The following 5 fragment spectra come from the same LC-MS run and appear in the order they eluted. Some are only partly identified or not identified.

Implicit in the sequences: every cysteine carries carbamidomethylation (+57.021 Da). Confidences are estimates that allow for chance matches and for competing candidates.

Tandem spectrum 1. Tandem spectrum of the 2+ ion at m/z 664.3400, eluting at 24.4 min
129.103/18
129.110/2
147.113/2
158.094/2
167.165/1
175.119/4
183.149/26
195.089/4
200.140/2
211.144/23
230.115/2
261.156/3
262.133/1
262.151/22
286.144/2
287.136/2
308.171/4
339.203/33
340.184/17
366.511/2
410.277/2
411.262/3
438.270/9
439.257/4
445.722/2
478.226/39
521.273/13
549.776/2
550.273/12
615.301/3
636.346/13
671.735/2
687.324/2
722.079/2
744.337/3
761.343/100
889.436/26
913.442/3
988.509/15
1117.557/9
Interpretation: PIQ(+0.98)VKPADSESR
P(correct): 90%
Also possible: none
Matched intensity: 69%
Backbone bonds with an ion: 7 of 11
Peak identities:
158.09  y1-NH3
175.12  y1
183.15  a2
211.14  b2
262.15  y2
340.18  b3
411.26  a4
439.26  b4
478.23  y4
550.27  y10-H2O++
761.34  y7
889.44  y8
988.51  y9
1117.56  y10

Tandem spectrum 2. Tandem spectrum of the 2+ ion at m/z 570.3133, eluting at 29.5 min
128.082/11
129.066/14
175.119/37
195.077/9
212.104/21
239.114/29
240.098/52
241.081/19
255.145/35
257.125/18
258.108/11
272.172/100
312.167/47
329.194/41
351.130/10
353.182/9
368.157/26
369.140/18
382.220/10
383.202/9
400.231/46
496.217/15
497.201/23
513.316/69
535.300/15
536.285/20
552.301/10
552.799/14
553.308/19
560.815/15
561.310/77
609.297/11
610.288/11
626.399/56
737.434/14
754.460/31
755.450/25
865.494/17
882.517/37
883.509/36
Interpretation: QQQ(+0.98)QLLQPR
P(correct): 65%
Also possible: QQ(+0.98)QQLLQPR (confidence 30%)
From protein: CUGBP Elav-like family member 5 (CELF5, Q8N6W0)
Position in protein: 12-20
Protein's organism: Homo sapiens
Peak identities under the best match:
175.12  y1
239.11  b2-H2O
240.10  b2-NH3
255.15  y2-NH3
257.13  b2
258.11  int(QQ(+0.98))
272.17  y2
368.16  b3-H2O
369.14  b3-NH3
382.22  y3-H2O
383.20  y3-NH3
400.23  y3
496.22  b4-H2O
497.20  b4-NH3
513.32  y4
561.31  precursor-H2O++
609.30  b5-H2O
610.29  b5-NH3
626.40  y5
737.43  y6-NH3
754.46  y6
883.51  y7

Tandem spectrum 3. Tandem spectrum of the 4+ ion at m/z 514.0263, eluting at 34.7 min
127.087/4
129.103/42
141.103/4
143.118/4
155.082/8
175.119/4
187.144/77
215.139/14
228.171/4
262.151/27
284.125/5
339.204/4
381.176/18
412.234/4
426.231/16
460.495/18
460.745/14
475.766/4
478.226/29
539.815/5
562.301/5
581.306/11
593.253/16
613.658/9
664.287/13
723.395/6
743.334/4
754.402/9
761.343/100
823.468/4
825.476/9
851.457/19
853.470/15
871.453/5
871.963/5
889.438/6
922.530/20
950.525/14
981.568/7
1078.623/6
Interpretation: TLPGMARPIQVKPADSESR
P(correct): 99%
Also possible: none
Matched intensity: 68%
Backbone bonds with an ion: 10 of 18
From protein: CUGBP Elav-like family member 5 (CELF5, Q8N6W0)
Position in protein: 111-129
Protein's organism: Homo sapiens
Peak identities:
127.09  int(PG-CO)
155.08  int(PG)
175.12  y1
187.14  a2
215.14  b2
228.17  int(VK)
262.15  y2
284.13  int(PAD)
339.20  int(PIQ)
381.18  y7++
460.50  y17++++
460.75  y17++++ isotope
478.23  y4
562.30  y15+++
581.31  y16+++
593.25  y5
613.66  y17+++
664.29  y6
743.33  y7-H2O
761.34  y7
871.45  y16++
871.96  y16++ isotope
889.44  y8

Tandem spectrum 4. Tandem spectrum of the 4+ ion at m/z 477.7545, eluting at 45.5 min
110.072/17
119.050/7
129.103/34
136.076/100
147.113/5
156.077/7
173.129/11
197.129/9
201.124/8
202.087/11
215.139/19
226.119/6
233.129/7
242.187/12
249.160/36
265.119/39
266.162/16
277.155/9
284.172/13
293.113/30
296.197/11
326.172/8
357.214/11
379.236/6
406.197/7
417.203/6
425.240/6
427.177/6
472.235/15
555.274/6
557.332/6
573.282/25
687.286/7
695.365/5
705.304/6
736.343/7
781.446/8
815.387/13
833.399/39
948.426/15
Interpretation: IYELTVLKDPYTGMHK
P(correct): 99%
Also possible: none
Matched intensity: 84%
Backbone bonds with an ion: 10 of 15
From protein: CUGBP Elav-like family member 5 (CELF5, Q8N6W0)
Position in protein: 71-86
Protein's organism: Homo sapiens
Peak identities:
110.07  H immonium
129.10  y1-H2O
136.08  Y immonium
147.11  y1
173.13  int(TV-CO)
197.13  int(LT-H2O)
201.12  int(TV)
215.14  int(LT)
242.19  int(LK)
249.16  a2
265.12  int(YT)
266.16  y2-H2O
277.16  b2
284.17  y2
293.11  int(YE)
357.21  int(LKD)
406.20  b3
417.20  y7++
427.18  int(TGMH)
472.24  y4
555.27  y5-H2O
573.28  y5
695.37  y12++
736.34  y6
815.39  y7-H2O
833.40  y7
948.43  y8

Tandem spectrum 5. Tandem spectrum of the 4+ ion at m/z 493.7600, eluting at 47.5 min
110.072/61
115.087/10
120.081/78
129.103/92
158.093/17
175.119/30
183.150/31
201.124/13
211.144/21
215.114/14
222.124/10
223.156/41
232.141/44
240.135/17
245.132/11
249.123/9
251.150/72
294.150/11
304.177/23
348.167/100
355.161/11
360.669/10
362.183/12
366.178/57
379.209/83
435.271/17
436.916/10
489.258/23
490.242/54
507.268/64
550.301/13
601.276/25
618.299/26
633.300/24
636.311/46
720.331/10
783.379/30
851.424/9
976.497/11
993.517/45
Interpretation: HLDEKDLKPLFEQFGR
P(correct): 90%
Also possible: none
Matched intensity: 77%
Backbone bonds with an ion: 10 of 15
From protein: CUGBP Elav-like family member 5 (CELF5, Q8N6W0)
Position in protein: 55-70
Protein's organism: Homo sapiens
Peak identities:
110.07  H immonium
120.08  F immonium
158.09  y1-NH3
175.12  y1
183.15  int(PL-CO)
211.14  int(PL)
215.11  y2-NH3
223.16  a2
232.14  y2
251.15  b2
348.17  b3-H2O
360.67  b6-H2O++
362.18  y3-NH3
366.18  b3
379.21  y3
489.26  b12+++
490.24  y4-NH3
507.27  y4
618.30  y5-H2O
636.31  y5
720.33  b6-H2O
783.38  y6
851.42  b7
976.50  y8-NH3
993.52  y8

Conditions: The sample under study is from Homo sapiens. For digestion, trypsin was used. For these spectra the fragmentation method was HCD.